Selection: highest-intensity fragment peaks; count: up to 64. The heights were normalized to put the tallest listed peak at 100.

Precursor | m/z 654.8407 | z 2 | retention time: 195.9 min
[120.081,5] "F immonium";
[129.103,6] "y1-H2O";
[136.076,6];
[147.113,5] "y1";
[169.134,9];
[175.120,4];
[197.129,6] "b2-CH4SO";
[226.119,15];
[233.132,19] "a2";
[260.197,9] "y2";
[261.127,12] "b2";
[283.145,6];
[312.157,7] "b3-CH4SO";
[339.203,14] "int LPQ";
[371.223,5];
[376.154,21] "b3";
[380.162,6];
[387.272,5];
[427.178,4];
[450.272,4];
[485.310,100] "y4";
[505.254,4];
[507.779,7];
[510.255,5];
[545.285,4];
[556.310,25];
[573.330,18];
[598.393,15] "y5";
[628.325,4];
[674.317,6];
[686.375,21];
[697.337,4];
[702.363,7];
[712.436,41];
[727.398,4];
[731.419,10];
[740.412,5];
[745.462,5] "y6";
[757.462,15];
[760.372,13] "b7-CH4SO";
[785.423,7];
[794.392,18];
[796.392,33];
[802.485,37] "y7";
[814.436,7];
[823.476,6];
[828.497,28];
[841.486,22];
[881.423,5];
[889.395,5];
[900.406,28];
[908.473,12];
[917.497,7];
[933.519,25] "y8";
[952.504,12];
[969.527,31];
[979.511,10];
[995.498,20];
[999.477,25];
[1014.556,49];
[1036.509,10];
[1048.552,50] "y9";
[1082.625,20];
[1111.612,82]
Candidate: M[Oxidation]LDMGFLPQIK
Probability correct: 0.99
Molecular formula: C59H97N13O16S2 | Calculated monoisotopic mass: 1307.6618 Da | Precursor error: +3.9 ppm | Intensity explained: 34% | Protein's organism: Toxoplasma gondii | Residues whose order the peaks leave open: M1-L2, P8-Q9

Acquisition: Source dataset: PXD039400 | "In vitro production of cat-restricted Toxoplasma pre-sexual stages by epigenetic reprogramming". Species listed for the study: Homo sapiens and Toxoplasma gondii RH. Sample details: strain: RH AP2XII-1 mAID / AP2XI-2 mAID; material: infected human foreskin fibroblast cells; genotype: AP2XII-1 and AP2XI-2 conditional double knockdown (auxin-inducible degron); treatment: indole-3-acetic acid (AP2 depletion); time: 48 h; medium: DMEM with 10% fetal bovine serum. Proteins were digested with trypsin. Data were collected on Q Exactive HF.